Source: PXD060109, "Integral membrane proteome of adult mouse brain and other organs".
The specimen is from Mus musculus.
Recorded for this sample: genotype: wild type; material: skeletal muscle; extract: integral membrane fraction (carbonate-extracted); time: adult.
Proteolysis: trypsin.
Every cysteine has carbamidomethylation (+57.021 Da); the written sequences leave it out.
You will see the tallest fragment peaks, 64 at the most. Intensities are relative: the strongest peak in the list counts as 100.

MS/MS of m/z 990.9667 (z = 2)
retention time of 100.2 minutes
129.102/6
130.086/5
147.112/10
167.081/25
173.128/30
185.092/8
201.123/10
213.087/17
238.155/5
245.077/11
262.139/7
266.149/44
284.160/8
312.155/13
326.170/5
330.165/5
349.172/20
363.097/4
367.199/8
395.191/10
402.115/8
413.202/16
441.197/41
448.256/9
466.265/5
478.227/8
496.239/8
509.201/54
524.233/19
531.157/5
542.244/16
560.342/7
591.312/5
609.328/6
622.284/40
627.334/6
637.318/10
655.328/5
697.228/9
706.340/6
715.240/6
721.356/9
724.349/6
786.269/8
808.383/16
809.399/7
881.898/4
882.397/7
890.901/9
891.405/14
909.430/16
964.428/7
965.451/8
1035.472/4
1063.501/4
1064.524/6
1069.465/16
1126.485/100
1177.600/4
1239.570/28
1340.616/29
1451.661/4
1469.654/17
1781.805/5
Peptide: SLPS[Formyl]VETLGCTSVICSDK 50% / [Formyl]-SLPSVETLGCTSVICSDK 30% / S[Formyl]LPSVETLGCTSVICSDK 5%
Positional isomers that this scan does not fully resolve.
Peak labels (best match): y1-H2O = 129.102, y1-NH3 = 130.086, y1 = 147.112, a2 = 173.128, int(PS[Formyl]-CO) = 185.092, b2 = 201.123, int(PS[Formyl]) = 213.087, y2 = 262.139, int(PS[Formyl]V) = 312.155, int(LPS[Formyl]) = 326.170, int(VET) = 330.165, y3 = 349.172, int(CSD) = 363.097, b4-H2O = 395.191, b4 = 413.202, int(PS[Formyl]VE) = 441.197, y4 = 509.201, int(PS[Formyl]VET) = 542.244, y5 = 622.284, int(PS[Formyl]VETL) = 655.328, y6 = 721.356, b7-H2O = 724.349, y7 = 808.383, y16-H2O^2+ = 881.898, y16-NH3^2+ = 882.397, y16^2+ = 890.901, y16^2+ isotope = 891.405, y8 = 909.430, y9 = 1069.465, y10 = 1126.485, y11 = 1239.570, y12 = 1340.616, y13 = 1469.654